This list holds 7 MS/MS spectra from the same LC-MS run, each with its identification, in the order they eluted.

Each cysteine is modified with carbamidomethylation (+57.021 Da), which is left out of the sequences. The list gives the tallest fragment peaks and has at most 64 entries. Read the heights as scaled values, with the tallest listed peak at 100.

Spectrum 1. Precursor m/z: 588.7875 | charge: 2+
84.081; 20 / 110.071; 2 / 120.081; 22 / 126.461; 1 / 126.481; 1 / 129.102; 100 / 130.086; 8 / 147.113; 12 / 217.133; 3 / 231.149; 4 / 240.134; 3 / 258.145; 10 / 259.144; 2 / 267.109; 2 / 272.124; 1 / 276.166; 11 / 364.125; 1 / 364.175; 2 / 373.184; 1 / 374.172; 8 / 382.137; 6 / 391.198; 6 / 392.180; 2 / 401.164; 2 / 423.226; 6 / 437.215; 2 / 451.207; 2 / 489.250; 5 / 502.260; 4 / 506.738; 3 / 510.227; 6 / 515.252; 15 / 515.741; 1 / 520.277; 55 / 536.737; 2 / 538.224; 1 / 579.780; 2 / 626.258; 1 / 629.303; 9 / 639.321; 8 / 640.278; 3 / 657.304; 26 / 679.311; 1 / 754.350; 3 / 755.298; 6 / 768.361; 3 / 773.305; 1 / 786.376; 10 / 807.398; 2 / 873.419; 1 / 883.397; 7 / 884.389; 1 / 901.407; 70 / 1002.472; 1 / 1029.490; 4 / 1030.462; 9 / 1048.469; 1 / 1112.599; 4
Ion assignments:
147.11 → y1+ +K
423.23 → y3+ +FE
520.28 → y4+ +P
786.38 → y6+ +EH
1029.49 → y8+ +KD
515.25 → y8++
276.17 → b2+ +FK
391.20 → b3+ +D
657.30 → b5+ +EH
754.35 → b6+ +P
901.41 → b7+ +F
451.21 → b7++
1030.46 → b8+ +E
515.74 → b8++
129.10 → y1-H2O+
130.09 → y1-NH3+
258.15 → y2-H2O+
502.26 → y4-H2O+
639.32 → y5-H2O+
768.36 → y6-H2O+
259.14 → b2-NH3+
373.18 → b3-H2O+
374.17 → b3-NH3+
640.28 → b5-NH3+
883.40 → b7-H2O+
884.39 → b7-NH3+
506.74 → b8-H2O++
629.30 → a5+
873.42 → a7+
1002.47 → a8+
579.78 → prec-H2O++
267.11 → internal EH
364.13 → internal DEH-H2O
382.14 → internal DEH
510.23 → internal KDEH
84.08 → immonium K-NH3
110.07 → immonium H
120.08 → immonium F
Interpretation: FKDEHPFEK (very strong)
Molecular formula: C55H77N13O16
Monoisotopic mass: 1175.5611 Da

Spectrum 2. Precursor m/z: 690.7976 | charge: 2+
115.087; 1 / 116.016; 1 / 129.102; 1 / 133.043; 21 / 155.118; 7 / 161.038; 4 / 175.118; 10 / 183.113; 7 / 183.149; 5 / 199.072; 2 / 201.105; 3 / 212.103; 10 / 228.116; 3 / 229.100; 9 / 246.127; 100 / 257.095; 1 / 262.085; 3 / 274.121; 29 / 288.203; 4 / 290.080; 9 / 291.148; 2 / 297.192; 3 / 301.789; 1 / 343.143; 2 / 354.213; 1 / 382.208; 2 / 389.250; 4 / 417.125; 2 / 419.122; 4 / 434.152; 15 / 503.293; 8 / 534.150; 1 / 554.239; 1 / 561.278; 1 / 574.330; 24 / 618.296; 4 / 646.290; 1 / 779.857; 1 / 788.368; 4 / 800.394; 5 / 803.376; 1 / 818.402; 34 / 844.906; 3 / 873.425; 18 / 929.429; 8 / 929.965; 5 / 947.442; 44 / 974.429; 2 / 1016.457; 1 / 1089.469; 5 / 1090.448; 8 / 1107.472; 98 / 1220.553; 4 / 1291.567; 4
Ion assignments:
175.12 → y1+ +R
288.20 → y2+ +L
389.25 → y3+ +T
503.29 → y4+ +N
574.33 → y5+ +A
818.40 → y7+ +ED
947.44 → y8+ +E
1107.47 → y9+ +C
554.24 → y9++
1220.55 → y10+ +L
274.12 → b2+ +CL
434.15 → b3+ +C
800.39 → y7-H2O+
929.43 → y8-H2O+
1089.47 → y9-H2O+
1090.45 → y9-NH3+
133.04 → a1+
246.13 → a2+
262.09 → internal CE-CO
290.08 → internal CE
419.12 → internal CEE
534.15 → internal CEED
Interpretation: CLCEEDANTLR (very strong)
Molecular formula: C53H89N17O22S2
Monoisotopic mass: 1379.5810 Da
Likely co-fragmented peptide: GGPLGIQRPGYGGGGQGGSQNR/3 at m/z 690.68, with b3+ 212.10, b5+ 382.21, y5+ 561.28, y6+ 618.30, y8+ 803.38

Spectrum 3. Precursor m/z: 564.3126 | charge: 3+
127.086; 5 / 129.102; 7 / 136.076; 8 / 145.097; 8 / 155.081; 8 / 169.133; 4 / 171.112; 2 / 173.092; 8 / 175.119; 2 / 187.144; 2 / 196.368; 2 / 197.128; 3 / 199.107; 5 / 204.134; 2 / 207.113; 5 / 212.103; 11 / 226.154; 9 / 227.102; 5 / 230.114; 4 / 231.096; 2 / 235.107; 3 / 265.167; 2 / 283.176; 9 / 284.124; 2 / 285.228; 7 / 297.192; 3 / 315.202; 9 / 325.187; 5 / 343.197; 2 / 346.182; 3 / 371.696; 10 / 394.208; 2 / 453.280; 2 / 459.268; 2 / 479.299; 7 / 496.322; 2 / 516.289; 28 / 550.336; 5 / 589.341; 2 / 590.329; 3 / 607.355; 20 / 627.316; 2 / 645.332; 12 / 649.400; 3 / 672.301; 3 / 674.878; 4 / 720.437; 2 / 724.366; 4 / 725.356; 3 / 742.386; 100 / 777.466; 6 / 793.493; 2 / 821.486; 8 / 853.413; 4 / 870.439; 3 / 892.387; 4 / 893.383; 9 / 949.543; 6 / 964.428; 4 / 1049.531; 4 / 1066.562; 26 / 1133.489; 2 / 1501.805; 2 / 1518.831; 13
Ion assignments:
175.12 → y1+ +R
346.18 → y3+ +NG
459.27 → y4+ +L
516.29 → y5+ +G
645.33 → y6+ +E
742.39 → y7+ +P
371.70 → y7++
870.44 → y8+ +Q
1066.56 → y10+ +PV
1518.83 → y15+
173.09 → b2+ +AT
230.11 → b3+ +G
343.20 → b4+ +I
821.49 → b9+
949.54 → b10+ +Q
627.32 → y6-H2O+
725.36 → y7-NH3+
853.41 → y8-NH3+
1049.53 → y10-NH3+
1501.81 → y15-NH3+
155.08 → b2-H2O+
212.10 → b3-H2O+
325.19 → b4-H2O+
607.36 → b7-H2O+
145.10 → a2+
315.20 → a4+
793.49 → a9+
169.13 → internal PV-CO
171.11 → internal GI
197.13 → internal PV
199.11 → internal PE-CO
226.15 → internal PK
227.10 → internal PE
283.18 → internal GPK
284.12 → internal PEG
453.28 → internal KPVQ
550.34 → internal PKPVQ
Interpretation: ATGIGPKPVQPEGLNGR (very strong)
Molecular formula: C73H123N23O23
Monoisotopic mass: 1689.9162 Da

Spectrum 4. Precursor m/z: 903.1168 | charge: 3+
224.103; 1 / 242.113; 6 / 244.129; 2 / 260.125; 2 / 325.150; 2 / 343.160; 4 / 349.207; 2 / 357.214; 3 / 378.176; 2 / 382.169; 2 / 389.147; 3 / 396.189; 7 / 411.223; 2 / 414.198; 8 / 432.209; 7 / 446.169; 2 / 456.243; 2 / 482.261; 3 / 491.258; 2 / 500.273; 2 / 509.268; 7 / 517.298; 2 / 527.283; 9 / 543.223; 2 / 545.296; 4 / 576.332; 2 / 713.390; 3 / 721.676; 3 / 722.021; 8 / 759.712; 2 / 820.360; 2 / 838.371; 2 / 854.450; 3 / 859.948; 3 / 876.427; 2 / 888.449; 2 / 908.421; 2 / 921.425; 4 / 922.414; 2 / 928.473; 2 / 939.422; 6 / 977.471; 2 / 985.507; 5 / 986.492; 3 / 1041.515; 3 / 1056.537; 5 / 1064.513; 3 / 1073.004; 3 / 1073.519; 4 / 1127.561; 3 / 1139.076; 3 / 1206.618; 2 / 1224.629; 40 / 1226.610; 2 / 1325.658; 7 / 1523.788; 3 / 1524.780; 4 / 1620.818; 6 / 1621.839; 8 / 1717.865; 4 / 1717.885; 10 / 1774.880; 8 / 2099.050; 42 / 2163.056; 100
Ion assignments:
349.21 → y3+ +TTK
576.33 → y5+ +NL
713.39 → y6+ +H
928.47 → y8+ +SQ
985.51 → y9+ +G
1056.54 → y10+ +A
1127.56 → y11+ +A
1224.63 → y12+ +P
1325.66 → y13+ +T
1523.79 → y15+ +PT
1620.82 → y16+ +P
1717.89 → y17+ +P
1774.88 → y18+ +G
2163.06 → y22+
260.13 → b3+ +ATS
432.21 → b5+ +TA
545.30 → b6+ +L
1206.62 → y12-H2O+
2099.05 → y22-CH4SO+
1073.00 → y22-H2O++
1073.52 → y22-NH3++
242.11 → b3-H2O+
343.16 → b4-H2O+
414.20 → b5-H2O+
527.28 → b6-H2O+
517.30 → a6+
389.15 → internal PGSM(ox)
446.17 → internal PGSM(ox)G
543.22 → internal PGSM(ox)GP
1524.78 → y15+ M+1
Interpretation: ATSTALPGSM(ox)GPPPTTPAAGSQHNLTTK (very strong)
Molecular formula: C114H187N33O41S
Monoisotopic mass: 2706.3283 Da

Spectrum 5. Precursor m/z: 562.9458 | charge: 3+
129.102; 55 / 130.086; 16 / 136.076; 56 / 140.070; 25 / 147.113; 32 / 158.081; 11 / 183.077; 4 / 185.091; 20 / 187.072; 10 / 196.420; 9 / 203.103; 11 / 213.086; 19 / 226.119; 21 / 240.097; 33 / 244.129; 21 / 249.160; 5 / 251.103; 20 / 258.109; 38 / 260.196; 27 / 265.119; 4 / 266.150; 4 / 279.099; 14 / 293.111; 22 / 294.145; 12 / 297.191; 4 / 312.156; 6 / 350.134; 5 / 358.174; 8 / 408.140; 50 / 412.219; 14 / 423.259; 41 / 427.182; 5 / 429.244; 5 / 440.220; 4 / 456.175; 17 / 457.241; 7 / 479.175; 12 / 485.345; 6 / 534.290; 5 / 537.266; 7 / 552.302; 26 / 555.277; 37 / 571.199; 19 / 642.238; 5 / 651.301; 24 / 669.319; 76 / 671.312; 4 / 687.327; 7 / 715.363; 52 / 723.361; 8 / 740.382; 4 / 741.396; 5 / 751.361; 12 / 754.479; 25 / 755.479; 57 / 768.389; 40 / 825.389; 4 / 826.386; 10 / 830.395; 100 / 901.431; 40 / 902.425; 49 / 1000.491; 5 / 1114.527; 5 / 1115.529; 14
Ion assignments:
147.11 → y1+ +K
260.20 → y2+ +L
423.26 → y3+ +Y
552.30 → y4+ +E
715.36 → y5+ +Y
830.40 → y6+ +D
901.43 → y7+ +A
1000.49 → y8+ +V
1114.53 → y9+ +N
687.33 → b6+
129.10 → y1-H2O+
130.09 → y1-NH3+
534.29 → y4-H2O+
213.09 → b2-H2O+
312.16 → b3-H2O+
427.18 → b4-H2O+
555.28 → b5-H2O+
669.32 → b6-H2O+
768.39 → b7-H2O+
203.10 → a2+
187.07 → internal AD
244.13 → internal DK
251.10 → internal DY-CO
265.12 → internal YE-CO
279.10 → internal DY
293.11 → internal YE
350.13 → internal ADY
358.17 → internal DKN
408.14 → internal DYE
456.18 → internal YEY
457.24 → internal VDKN
479.18 → internal ADYE
571.20 → internal DYEY
136.08 → immonium Y
Interpretation: ETVDKNVADYEYLK (very strong)
Molecular formula: C75H115N17O27
Monoisotopic mass: 1685.8148 Da

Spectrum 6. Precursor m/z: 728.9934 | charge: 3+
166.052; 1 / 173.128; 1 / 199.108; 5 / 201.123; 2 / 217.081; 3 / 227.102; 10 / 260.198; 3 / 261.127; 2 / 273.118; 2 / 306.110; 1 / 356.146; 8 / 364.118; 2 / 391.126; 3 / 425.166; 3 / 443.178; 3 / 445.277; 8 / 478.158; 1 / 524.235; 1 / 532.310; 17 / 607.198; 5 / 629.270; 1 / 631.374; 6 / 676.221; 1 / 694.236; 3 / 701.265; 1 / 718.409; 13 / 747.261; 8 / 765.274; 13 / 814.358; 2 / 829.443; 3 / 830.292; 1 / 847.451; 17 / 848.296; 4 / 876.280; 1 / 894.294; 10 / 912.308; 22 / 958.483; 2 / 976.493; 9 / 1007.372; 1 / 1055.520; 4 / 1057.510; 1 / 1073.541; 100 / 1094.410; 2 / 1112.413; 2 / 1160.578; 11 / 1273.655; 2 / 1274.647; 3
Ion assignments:
260.20 → y2+ +LK
445.28 → y4+ +GQ
532.31 → y5+ +S
631.37 → y6+ +V
718.41 → y7+ +S
847.45 → y8+ +E
976.49 → y9+ +E
1073.54 → y10+ +P
1160.58 → y11+ +S
1273.66 → y12+ +L
217.08 → b2+ +TD
364.12 → b3+ +M(ox)
478.16 → b5+ +GG
607.20 → b6+ +E
694.24 → b7+ +S
765.27 → b8+ +A
912.31 → b9+ +M(ox)
1112.41 → b11+ +LS
829.44 → y8-H2O+
958.48 → y9-H2O+
1055.52 → y10-H2O+
676.22 → b7-H2O+
747.26 → b8-H2O+
894.29 → b9-H2O+
1007.37 → b10-H2O+
1094.41 → b11-H2O+
173.13 → internal LS-CO
199.11 → internal PE-CO
201.12 → internal LS
227.10 → internal PE
261.13 → internal M(ox)L
273.12 → internal SGQ
306.11 → internal SAM(ox)
356.15 → internal PEE
391.13 → internal M(ox)GGE
443.18 → internal SPEE
Interpretation: TDM(ox)GGESAM(ox)LSPEESVSGQLK (very strong)
Molecular formula: C87H145N23O38S2
Monoisotopic mass: 2183.9562 Da

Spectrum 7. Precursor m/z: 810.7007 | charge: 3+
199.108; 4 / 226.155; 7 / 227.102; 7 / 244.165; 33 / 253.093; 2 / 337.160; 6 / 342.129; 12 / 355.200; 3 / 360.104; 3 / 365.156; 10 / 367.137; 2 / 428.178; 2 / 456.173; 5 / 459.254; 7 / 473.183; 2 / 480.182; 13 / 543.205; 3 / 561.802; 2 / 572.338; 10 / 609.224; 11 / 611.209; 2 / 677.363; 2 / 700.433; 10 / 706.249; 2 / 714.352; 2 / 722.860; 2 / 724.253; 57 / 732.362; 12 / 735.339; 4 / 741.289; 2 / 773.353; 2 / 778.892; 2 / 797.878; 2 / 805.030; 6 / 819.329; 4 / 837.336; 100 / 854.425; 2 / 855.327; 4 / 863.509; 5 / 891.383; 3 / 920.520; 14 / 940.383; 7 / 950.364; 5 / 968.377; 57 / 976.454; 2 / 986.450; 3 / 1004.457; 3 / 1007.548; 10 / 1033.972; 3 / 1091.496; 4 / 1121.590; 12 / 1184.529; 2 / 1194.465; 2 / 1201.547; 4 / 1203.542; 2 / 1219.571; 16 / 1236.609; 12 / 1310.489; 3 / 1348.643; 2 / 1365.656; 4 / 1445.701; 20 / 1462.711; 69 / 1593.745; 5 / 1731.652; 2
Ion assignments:
244.17 → y2+ +PK
459.25 → y4+ +SQ
572.34 → y5+ +L
700.43 → y6+ +K
920.52 → y8+ +GY
1007.55 → y9+ +S
1121.59 → y10+ +N
1236.61 → y11+ +D
1365.66 → y12+ +E
1462.71 → y13+ +P
1593.75 → y14+ +M
365.16 → b4+
480.18 → b5+ +D
609.22 → b6+ +E
724.25 → b7+ +D
837.34 → b8+ +L
968.38 → b9+ +M
1194.47 → b11+ +PE
226.16 → y2-H2O+
355.20 → y3-NH3+
1348.64 → y12-NH3+
1445.70 → y13-NH3+
722.86 → y13-H2O++
706.25 → b7-H2O+
819.33 → b8-H2O+
950.36 → b9-H2O+
337.16 → a4+
940.38 → a9+
805.03 → prec-NH3+++
199.11 → internal PE-CO
227.10 → internal PE
253.09 → internal HD
342.13 → internal PED
360.10 → internal DED
367.14 → internal GGHD
456.17 → internal PEDN
473.18 → internal DEDL
543.21 → internal PEDNS
Interpretation: (ac)-AGGHDEDLMPEDNSGYKLSQPK (very strong)
Molecular formula: C102H156N28O39S
Monoisotopic mass: 2429.0805 Da

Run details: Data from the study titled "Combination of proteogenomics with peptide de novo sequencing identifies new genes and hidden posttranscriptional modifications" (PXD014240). The sample was prepared from Sordaria macrospora. Experimental condition: strain: R19027 (wild type); genotype: wild type; genome: PRJNA391581; material: mycelium; time: 7 days; medium: BMM liquid medium; method: trypsin digestion, pH 8. Cleaved with trypsin.